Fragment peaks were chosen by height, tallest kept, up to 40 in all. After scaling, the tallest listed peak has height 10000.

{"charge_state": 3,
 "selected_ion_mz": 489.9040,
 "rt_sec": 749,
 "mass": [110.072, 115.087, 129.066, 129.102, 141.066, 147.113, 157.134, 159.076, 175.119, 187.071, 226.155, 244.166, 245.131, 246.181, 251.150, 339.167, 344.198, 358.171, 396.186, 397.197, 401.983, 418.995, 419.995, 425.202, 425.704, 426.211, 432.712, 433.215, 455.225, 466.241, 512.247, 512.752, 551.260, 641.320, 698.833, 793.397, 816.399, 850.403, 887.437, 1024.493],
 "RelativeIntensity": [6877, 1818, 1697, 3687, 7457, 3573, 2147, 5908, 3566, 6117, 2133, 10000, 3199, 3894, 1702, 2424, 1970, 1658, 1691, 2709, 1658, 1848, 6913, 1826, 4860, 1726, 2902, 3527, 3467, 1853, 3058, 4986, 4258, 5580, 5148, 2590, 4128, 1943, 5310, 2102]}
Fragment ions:
147.113	y1
244.166	y2
816.399	y7
887.437	y8
1024.493	y9
512.752	y9^2
641.320	y12^2
698.833	y13^2
187.071	b2
129.102	y1-18
226.155	y2-18
159.076	a2
129.066	internal-AG
251.150	internal-IH
110.072	immonium H
First choice: ADGSIHAGYQSHPK, probability 99%
Mods: none; Matched intensity: 48%; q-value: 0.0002

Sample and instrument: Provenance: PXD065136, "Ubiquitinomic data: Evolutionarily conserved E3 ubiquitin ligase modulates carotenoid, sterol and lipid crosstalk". The sample was prepared from Phaffia rhodozyma. Recorded for this sample: strain: CBS 6938; genotype: wild type; material: cells; time: 12 h culture; extract: K-ε-GG ubiquitin remnant peptide enrichment. Protease for the digest: trypsin. Run on Q Exactive HF-X, fragmented with HCD.